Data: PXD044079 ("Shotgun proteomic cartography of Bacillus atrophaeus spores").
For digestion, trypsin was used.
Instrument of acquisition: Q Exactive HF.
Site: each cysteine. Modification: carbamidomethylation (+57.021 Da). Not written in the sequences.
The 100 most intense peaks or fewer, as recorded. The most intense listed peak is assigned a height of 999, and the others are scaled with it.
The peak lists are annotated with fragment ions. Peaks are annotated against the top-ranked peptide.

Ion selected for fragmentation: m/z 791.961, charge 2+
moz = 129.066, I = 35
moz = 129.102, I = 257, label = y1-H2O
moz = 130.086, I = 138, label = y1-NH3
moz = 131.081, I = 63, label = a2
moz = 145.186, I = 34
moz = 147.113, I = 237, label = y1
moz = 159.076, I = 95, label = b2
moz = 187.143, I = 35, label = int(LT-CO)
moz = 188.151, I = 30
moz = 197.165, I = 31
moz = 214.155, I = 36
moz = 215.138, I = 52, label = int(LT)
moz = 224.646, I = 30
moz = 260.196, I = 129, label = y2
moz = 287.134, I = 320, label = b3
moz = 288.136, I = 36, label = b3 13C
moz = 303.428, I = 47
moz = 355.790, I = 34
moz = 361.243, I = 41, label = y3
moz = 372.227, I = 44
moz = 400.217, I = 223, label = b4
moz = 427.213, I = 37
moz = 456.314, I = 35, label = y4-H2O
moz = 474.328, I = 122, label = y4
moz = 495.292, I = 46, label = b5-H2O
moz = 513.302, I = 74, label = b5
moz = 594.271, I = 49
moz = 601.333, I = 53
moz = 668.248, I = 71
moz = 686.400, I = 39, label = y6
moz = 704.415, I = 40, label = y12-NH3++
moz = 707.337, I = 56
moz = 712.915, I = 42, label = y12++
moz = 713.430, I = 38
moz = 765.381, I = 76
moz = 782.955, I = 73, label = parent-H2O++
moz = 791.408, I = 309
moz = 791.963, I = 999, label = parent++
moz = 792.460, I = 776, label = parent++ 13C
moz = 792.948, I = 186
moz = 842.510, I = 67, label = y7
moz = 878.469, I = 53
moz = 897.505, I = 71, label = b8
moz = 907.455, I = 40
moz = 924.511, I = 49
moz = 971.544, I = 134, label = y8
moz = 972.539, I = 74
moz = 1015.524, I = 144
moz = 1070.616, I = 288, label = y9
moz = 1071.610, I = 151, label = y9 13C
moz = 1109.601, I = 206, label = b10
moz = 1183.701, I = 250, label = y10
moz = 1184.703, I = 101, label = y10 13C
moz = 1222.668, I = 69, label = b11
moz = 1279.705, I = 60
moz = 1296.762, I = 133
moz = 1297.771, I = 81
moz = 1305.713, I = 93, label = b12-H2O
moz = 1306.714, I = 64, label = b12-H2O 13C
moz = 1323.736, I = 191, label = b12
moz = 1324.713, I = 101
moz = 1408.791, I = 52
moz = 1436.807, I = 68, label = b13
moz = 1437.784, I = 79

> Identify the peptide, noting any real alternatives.
SAQLLVERPDLTIK
Certainty: 99%